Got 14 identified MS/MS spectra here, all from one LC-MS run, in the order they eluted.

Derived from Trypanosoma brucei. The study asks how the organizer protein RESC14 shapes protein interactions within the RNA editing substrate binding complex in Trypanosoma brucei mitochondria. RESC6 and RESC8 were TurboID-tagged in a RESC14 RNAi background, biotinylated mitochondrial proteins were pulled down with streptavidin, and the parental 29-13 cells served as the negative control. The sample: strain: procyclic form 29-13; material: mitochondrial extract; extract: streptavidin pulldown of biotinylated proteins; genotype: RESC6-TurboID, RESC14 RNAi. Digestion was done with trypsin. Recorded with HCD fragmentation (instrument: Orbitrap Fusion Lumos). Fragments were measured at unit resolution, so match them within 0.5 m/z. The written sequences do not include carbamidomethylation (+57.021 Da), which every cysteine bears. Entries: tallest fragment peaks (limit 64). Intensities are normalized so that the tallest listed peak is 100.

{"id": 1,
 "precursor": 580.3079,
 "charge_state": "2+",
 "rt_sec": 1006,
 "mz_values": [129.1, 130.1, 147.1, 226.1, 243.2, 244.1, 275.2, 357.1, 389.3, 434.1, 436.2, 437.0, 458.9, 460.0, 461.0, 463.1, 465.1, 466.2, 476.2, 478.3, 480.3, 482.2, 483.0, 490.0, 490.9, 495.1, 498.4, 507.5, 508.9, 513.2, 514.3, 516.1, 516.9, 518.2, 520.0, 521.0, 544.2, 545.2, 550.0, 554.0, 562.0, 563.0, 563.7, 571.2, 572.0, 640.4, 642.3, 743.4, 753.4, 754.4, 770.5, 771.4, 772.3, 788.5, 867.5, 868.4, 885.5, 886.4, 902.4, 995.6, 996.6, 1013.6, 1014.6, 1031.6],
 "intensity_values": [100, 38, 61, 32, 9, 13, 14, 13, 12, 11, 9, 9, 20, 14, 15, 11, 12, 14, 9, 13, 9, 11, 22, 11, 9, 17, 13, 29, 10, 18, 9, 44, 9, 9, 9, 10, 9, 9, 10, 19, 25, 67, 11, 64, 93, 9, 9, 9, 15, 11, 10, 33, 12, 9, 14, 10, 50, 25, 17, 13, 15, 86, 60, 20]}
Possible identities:
1. ENLREENKK (almost certain)
Matched peaks: {"129.1": "y1-18", "147.1": "y1", "226.1": "b2-18", "244.1": "b2", "275.2": "y2", "357.1": "b3", "389.3": "y3", "458.9": "y7^2", "516.1": "y8^2", "518.2": "y4", "571.2": "precursor-18^2", "642.3": "b5", "743.4": "a6", "753.4": "b6-18", "771.4": "b6", "772.3": "b6 M+1", "867.5": "b7-18", "885.5": "b7", "886.4": "b7 M+1", "995.6": "b8-18", "996.6": "b8-17", "1013.6": "b8", "1014.6": "b8 M+1"}

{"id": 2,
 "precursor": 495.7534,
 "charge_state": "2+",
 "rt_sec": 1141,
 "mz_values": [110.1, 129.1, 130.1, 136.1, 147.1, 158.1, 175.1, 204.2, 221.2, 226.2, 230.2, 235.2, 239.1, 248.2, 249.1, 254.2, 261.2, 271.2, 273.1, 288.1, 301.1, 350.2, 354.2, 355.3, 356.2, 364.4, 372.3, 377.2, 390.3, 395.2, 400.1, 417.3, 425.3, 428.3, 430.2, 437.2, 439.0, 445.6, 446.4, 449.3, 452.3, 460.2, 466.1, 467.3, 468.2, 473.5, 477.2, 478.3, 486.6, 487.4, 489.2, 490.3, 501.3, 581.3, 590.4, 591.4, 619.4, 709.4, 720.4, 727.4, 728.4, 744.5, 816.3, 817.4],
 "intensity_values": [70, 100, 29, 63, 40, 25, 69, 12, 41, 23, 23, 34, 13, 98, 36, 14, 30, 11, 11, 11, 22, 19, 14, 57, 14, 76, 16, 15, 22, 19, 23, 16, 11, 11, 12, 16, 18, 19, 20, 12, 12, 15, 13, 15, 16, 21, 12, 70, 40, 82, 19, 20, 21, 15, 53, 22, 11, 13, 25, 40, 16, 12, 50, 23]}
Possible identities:
1. NRTELSDR (almost certain)
Matched peaks: {"158.1": "y1-17", "175.1": "y1", "254.2": "b2-17", "271.2": "b2", "273.1": "y2-17", "354.2": "b3-18", "372.3": "b3", "377.2": "y3", "439.0": "y7^2", "486.6": "precursor-18^2", "490.3": "y4", "501.3": "b4", "619.4": "y5", "720.4": "y6", "816.3": "b7", "817.4": "b7 M+1"}

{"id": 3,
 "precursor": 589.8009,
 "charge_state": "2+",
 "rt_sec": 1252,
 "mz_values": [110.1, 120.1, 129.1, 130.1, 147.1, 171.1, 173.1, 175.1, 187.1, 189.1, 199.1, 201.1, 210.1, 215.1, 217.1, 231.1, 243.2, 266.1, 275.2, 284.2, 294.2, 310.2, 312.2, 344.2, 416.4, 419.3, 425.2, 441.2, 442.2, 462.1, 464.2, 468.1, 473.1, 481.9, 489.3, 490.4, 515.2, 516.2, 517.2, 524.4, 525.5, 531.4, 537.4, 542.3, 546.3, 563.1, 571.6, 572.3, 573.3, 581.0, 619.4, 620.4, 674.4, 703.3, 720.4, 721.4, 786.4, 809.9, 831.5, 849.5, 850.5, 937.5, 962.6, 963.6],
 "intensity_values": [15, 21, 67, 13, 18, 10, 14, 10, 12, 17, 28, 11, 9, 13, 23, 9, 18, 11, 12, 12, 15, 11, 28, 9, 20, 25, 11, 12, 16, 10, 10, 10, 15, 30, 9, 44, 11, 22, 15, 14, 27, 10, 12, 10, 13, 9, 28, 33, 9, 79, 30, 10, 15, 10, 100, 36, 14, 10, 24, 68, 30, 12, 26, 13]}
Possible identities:
1. ESLETEAGSKK (almost certain)
Matched peaks: {"129.1": "y1-18", "147.1": "y1", "189.1": "a2", "199.1": "b2-18", "217.1": "b2", "275.2": "y2", "310.2": "y6^2", "312.2": "b3-18", "419.3": "y4", "425.2": "y8^2", "441.2": "b4-18", "481.9": "y9^2", "490.4": "y5", "525.5": "y10^2", "542.3": "b5-18", "581.0": "precursor-18^2", "619.4": "y6", "620.4": "y6 M+1", "720.4": "y7", "721.4": "y7 M+1", "831.5": "y8-18", "849.5": "y8", "850.5": "y8 M+1", "962.6": "y9", "963.6": "y9 M+1"}

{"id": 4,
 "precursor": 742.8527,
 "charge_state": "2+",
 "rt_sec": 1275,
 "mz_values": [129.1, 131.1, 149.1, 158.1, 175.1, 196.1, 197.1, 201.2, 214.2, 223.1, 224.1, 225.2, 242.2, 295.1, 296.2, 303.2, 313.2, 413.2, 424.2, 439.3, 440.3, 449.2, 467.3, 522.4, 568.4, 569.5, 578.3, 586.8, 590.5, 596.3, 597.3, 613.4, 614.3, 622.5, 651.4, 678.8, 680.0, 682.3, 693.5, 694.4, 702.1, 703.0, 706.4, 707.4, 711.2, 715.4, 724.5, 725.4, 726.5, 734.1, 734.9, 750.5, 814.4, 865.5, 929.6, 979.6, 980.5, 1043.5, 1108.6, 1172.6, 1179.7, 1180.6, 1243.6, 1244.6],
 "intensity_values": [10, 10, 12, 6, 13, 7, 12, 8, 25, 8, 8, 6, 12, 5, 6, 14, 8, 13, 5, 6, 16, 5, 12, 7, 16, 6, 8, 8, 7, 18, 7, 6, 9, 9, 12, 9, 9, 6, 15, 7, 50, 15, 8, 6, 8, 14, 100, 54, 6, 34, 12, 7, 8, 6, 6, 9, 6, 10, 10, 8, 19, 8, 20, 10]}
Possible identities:
1. QLAENDVM[+15.9949]QHQR (almost certain)
Matched peaks: {"158.1": "y1-17", "175.1": "y1", "214.2": "a2", "242.2": "b2", "295.1": "b3-18", "296.2": "b3-17", "303.2": "y2", "313.2": "b3", "424.2": "b4-18", "440.3": "y3", "522.4": "y8^2", "568.4": "y4", "569.5": "y4 M+1", "586.8": "y9^2", "613.4": "y10-18^2", "622.5": "y10^2", "715.4": "y5", "734.1": "precursor-18^2", "814.4": "y6", "929.6": "y7", "1043.5": "y8", "1172.6": "y9", "1243.6": "y10", "1244.6": "y10 M+1"}

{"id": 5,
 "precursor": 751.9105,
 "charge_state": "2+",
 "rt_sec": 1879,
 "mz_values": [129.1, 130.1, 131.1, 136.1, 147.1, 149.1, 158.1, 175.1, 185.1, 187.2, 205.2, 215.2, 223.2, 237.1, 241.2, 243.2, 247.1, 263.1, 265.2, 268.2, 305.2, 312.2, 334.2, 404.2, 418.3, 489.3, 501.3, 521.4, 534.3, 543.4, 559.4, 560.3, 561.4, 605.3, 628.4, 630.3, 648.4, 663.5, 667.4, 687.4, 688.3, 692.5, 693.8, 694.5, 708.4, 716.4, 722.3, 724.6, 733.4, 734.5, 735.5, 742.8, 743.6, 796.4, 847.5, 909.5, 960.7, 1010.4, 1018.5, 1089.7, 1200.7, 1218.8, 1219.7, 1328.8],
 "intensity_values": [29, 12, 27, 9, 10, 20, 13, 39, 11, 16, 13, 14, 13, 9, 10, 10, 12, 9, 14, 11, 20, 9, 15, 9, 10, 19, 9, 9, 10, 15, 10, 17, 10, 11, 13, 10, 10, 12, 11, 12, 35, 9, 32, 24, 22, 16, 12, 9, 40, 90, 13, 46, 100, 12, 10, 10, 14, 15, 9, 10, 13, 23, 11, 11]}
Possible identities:
1. KREELLAASAMQR (almost certain)
Matched peaks: {"175.1": "y1", "268.2": "b2-17", "543.4": "b4", "663.5": "y6", "688.3": "y12^2", "734.5": "y7", "735.5": "y7 M+1", "742.8": "precursor-18^2", "847.5": "y8", "960.7": "y9", "1089.7": "y10", "1200.7": "b11", "1218.8": "y11", "1219.7": "y11 M+1", "1328.8": "b12"}

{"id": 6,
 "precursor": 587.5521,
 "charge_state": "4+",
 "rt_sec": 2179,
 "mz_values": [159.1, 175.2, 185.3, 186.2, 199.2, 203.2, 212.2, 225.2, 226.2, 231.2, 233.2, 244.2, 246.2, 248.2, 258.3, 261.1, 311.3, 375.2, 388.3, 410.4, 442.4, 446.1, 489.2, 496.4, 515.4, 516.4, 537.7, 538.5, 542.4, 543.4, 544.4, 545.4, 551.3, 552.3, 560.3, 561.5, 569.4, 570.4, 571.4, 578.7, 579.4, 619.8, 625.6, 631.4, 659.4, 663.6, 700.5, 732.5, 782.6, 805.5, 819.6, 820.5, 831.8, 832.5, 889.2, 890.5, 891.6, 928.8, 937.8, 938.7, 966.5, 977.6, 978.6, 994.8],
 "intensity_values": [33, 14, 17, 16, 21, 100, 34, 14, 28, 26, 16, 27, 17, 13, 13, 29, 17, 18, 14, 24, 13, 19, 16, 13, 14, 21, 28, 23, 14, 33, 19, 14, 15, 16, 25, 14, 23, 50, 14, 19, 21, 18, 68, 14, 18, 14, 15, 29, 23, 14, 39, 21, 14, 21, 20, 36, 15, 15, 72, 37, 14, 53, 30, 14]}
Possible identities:
1. VMENPNVTKDELSASTDKLQK (almost certain)
Matched peaks: {"203.2": "a2", "231.2": "b2", "258.3": "y2-17", "388.3": "y3", "410.4": "y7^2", "516.4": "y4", "543.4": "a5", "625.6": "y17^3", "631.4": "y5", "732.5": "y6", "782.6": "y14^2", "819.6": "y7", "820.5": "y7 M+1", "889.2": "y16^2", "890.5": "y8", "891.6": "y8 M+1", "937.8": "y17^2", "977.6": "y9", "978.6": "y9 M+1", "994.8": "y18^2"}

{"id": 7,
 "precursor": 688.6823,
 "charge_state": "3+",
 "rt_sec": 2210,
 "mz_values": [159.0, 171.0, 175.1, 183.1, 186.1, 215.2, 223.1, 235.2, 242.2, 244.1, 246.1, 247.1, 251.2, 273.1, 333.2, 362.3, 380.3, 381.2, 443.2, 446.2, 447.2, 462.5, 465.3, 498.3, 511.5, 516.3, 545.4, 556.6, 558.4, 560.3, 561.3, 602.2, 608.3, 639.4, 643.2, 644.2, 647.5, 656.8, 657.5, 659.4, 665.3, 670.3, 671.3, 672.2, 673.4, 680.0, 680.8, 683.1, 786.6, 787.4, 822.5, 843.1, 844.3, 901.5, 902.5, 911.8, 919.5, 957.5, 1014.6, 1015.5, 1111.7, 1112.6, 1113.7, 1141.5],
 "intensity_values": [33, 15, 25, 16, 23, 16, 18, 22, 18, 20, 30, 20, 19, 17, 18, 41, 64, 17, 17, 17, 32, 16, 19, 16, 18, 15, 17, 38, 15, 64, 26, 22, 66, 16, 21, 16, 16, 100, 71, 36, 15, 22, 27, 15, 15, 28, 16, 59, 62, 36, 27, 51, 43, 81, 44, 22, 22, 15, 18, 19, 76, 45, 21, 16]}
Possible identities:
1. ELHIGCDKPLGGNANEIAR (almost certain)
Matched peaks: {"175.1": "y1", "215.2": "a2", "246.1": "y2", "362.3": "b3-18", "380.3": "b3", "381.2": "b3 M+1", "556.6": "y11^2", "602.2": "y5", "608.3": "y17^3", "639.4": "b12^2", "673.4": "y6", "786.6": "y15^2", "843.1": "y16^2", "901.5": "y9", "902.5": "y9 M+1", "911.8": "y17^2", "1014.6": "y10", "1111.7": "y11", "1112.6": "y11 M+1"}

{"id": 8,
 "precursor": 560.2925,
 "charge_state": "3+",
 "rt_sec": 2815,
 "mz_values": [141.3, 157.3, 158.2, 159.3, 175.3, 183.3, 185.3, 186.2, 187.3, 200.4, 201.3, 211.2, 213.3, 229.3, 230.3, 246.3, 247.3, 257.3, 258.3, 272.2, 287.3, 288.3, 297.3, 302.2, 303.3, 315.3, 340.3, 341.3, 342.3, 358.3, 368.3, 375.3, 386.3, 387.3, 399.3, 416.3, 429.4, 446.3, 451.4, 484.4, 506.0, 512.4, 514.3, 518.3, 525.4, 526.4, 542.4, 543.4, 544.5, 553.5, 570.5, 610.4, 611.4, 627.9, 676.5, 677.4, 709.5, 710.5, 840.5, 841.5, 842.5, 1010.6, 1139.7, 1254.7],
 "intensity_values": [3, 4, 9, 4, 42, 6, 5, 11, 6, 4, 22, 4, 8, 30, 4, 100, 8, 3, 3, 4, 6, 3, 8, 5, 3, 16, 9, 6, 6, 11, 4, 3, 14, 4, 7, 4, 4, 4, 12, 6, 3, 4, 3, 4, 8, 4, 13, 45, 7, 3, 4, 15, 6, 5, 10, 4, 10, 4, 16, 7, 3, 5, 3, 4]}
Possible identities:
1. EVVPDEGIMVGHLQR (almost certain)
Matched peaks: {"157.3": "y1-18", "158.2": "y1-17", "175.3": "y1", "201.3": "a2", "211.2": "b2-18", "229.3": "b2", "399.3": "y3-17", "416.3": "y3", "451.4": "y12^3", "506.0": "y9^2", "553.5": "y4", "570.5": "y10^2", "610.4": "y5", "611.4": "y5 M+1", "627.9": "y11^2", "676.5": "y12^2", "709.5": "y6", "710.5": "y6 M+1", "840.5": "y7", "841.5": "y7 M+1", "1010.6": "y9", "1139.7": "y10", "1254.7": "y11"}

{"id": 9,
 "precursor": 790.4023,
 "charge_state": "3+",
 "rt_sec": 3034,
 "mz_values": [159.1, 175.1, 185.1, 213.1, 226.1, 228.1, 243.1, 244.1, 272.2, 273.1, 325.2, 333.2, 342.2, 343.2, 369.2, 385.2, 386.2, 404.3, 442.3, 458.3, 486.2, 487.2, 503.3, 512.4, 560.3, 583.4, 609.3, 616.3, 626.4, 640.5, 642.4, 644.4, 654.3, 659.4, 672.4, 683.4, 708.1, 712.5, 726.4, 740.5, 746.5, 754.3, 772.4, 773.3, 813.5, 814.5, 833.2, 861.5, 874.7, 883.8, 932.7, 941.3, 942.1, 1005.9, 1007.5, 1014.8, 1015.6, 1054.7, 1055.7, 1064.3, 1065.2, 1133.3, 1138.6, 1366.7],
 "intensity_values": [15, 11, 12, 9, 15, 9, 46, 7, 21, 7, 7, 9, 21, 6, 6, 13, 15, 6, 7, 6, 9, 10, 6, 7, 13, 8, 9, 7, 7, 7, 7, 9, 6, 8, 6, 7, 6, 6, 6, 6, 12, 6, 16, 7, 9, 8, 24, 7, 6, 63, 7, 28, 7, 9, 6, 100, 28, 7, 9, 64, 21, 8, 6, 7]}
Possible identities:
1. NQVFDTPERVEQLTEATVHR (almost certain)
Matched peaks: {"175.1": "y1", "226.1": "b2-17", "243.1": "b2", "325.2": "b3-17", "342.2": "b3", "512.4": "y4", "583.4": "y5", "712.5": "y6", "813.5": "y7", "833.2": "y14^2", "883.8": "y15^2", "941.3": "y16^2", "1005.9": "y17-18^2 or y17-17^2", "1014.8": "y17^2", "1054.7": "y9", "1064.3": "y18^2"}

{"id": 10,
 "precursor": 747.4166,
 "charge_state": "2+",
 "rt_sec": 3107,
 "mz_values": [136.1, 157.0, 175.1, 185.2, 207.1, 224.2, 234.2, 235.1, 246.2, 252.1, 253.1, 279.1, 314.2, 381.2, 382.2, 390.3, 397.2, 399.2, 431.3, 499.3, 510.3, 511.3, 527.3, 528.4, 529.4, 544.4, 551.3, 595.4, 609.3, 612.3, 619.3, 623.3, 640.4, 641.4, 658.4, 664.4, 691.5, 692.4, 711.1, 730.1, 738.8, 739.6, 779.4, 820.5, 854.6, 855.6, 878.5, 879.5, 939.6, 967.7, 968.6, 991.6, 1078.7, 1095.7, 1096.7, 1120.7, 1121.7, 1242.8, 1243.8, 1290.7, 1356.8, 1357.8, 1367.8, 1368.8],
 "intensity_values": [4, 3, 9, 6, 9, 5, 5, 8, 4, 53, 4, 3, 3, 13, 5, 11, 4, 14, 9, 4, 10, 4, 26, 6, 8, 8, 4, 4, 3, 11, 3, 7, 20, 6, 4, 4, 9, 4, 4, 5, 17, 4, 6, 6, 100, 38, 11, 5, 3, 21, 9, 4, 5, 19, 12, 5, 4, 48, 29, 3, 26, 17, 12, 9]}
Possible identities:
1. HNFQIPVEAIVAR (almost certain)
Matched peaks: {"175.1": "y1", "224.2": "a2", "234.2": "b2-18", "235.1": "b2-17", "246.2": "y2", "252.1": "b2", "381.2": "b3-18", "399.2": "b3", "499.3": "a4", "510.3": "b4-17", "511.3": "b4-17 M+1", "527.3": "b4", "528.4": "b4 M+1", "529.4": "y5", "612.3": "a5", "623.3": "b5-17", "640.4": "b5", "658.4": "y6", "738.8": "precursor-18^2", "854.6": "y8", "855.6": "y8 M+1", "967.7": "y9", "968.6": "y9 M+1", "1078.7": "y10-17", "1095.7": "y10", "1096.7": "y10 M+1", "1242.8": "y11", "1243.8": "y11 M+1", "1356.8": "y12", "1357.8": "y12 M+1"}

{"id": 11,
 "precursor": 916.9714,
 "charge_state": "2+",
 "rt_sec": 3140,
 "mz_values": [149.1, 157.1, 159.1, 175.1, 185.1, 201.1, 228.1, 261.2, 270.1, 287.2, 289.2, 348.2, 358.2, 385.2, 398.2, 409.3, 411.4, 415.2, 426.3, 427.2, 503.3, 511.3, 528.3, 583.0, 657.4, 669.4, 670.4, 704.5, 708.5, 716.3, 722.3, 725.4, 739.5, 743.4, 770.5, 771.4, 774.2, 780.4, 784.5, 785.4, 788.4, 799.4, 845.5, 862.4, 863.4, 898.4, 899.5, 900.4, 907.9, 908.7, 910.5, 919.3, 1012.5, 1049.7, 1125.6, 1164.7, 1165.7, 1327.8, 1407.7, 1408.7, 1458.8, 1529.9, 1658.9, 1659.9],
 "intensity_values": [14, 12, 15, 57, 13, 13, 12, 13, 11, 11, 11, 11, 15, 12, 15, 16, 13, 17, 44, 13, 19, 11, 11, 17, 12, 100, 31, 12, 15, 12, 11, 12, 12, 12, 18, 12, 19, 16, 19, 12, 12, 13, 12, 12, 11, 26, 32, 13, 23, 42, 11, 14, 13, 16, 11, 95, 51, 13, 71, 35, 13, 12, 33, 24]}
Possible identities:
1. VGIRPGQLVEDYMAER (almost certain)
Matched peaks: {"157.1": "b2", "175.1": "y1", "270.1": "b3", "287.2": "y2-17", "358.2": "y3-17", "409.3": "b4-17", "411.4": "b8^2", "426.3": "b4", "427.2": "b4 M+1", "583.0": "b11^2", "669.4": "y5", "670.4": "y5 M+1", "704.5": "y12^2", "708.5": "b7", "784.5": "y6", "907.9": "precursor-18^2", "1012.5": "y8", "1049.7": "b10", "1125.6": "y9", "1164.7": "b11", "1165.7": "b11 M+1", "1327.8": "b12", "1407.7": "y12", "1408.7": "y12 M+1", "1458.8": "b13", "1529.9": "b14", "1658.9": "b15"}

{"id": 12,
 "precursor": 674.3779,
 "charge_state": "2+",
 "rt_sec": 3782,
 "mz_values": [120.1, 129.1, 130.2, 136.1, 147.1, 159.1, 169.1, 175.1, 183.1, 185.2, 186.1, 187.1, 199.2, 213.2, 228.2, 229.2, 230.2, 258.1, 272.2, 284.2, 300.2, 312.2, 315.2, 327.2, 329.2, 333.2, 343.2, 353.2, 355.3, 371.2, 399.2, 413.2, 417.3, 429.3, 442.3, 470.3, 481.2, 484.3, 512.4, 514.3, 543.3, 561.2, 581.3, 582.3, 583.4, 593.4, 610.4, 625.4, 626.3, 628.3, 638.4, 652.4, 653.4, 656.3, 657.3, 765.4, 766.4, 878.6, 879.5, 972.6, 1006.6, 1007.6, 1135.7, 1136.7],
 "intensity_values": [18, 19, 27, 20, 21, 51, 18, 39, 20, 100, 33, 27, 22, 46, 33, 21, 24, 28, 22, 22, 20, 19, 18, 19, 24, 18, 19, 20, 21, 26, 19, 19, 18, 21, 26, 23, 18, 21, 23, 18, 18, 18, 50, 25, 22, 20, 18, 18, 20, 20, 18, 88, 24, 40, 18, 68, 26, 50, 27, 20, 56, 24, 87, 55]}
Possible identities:
1. LVEGALIAGFAMR (almost certain)
Matched peaks: {"120.1": "F immonium", "175.1": "y1", "185.2": "a2", "213.2": "b2", "371.2": "a4", "399.2": "b4", "442.3": "a5", "470.3": "b5", "581.3": "y5", "582.3": "y5 M+1", "652.4": "y6", "653.4": "y6 M+1", "765.4": "y7", "766.4": "y7 M+1", "878.6": "y8", "879.5": "y8 M+1", "1006.6": "y10", "1007.6": "y10 M+1", "1135.7": "y11", "1136.7": "y11 M+1"}

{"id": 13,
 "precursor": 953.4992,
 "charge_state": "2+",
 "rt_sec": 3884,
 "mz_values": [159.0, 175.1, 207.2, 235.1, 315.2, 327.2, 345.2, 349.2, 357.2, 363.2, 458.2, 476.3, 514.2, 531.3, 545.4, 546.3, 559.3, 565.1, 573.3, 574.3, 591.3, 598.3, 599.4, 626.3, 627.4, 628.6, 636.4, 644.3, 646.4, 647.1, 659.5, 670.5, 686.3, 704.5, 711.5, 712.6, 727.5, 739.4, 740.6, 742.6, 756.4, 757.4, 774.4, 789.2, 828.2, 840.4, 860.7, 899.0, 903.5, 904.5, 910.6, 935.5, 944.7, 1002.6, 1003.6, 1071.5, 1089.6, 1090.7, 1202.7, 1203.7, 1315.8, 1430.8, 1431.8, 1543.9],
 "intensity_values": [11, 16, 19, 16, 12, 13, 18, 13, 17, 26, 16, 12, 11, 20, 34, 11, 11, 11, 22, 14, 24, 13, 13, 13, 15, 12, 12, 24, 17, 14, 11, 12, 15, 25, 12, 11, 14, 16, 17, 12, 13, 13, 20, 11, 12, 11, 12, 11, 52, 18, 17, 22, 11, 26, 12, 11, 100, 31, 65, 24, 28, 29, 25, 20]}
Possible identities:
1. SFQLDILSVEQTPVSSR (almost certain)
Matched peaks: {"175.1": "y1", "207.2": "a2", "235.1": "b2", "345.2": "b3-18", "349.2": "y3", "363.2": "b3", "458.2": "b4-18", "476.3": "b4", "545.4": "y5", "546.3": "y5 M+1", "573.3": "b5-18", "591.3": "b5", "646.4": "y6", "686.3": "b6-18", "704.5": "b6", "756.4": "y7-18", "774.4": "y7", "903.5": "y8", "944.7": "precursor-18^2", "1002.6": "y9", "1089.6": "y10", "1090.7": "y10 M+1", "1202.7": "y11", "1203.7": "y11 M+1", "1315.8": "y12", "1430.8": "y13", "1431.8": "y13 M+1", "1543.9": "y14"}

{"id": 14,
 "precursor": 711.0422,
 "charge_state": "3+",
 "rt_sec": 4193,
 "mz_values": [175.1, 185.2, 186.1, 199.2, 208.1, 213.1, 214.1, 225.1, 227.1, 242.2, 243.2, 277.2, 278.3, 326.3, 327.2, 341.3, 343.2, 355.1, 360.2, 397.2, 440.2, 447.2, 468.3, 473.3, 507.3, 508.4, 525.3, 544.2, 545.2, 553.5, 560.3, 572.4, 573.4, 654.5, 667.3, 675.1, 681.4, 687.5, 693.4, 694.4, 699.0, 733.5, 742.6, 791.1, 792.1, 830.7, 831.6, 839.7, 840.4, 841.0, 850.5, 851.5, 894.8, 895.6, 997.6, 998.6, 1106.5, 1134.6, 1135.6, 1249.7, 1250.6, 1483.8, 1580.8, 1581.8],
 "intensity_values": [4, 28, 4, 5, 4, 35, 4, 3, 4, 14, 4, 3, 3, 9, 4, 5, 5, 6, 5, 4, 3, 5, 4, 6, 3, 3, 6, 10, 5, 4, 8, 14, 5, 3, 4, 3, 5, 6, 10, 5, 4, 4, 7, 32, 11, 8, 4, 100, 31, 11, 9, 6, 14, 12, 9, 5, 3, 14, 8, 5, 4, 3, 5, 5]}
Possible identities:
1. VLLQPPSFDHFYDVLQGR (almost certain)
Matched peaks: {"175.1": "y1", "185.2": "a2", "213.1": "b2", "326.3": "b3", "343.2": "y3-17", "360.2": "y3", "473.3": "y4", "572.4": "y5", "573.4": "y5 M+1", "687.5": "y6", "699.0": "y11^2", "733.5": "y12-18^2", "742.6": "y12^2", "791.1": "y13^2", "839.7": "y14^2", "850.5": "y7", "851.5": "y7 M+1", "894.8": "y15-18^2 or y15-17^2", "997.6": "y8 or b9", "1134.6": "y9 or b10", "1249.7": "y10", "1250.6": "y10 M+1", "1483.8": "y12", "1580.8": "y13", "1581.8": "y13 M+1"}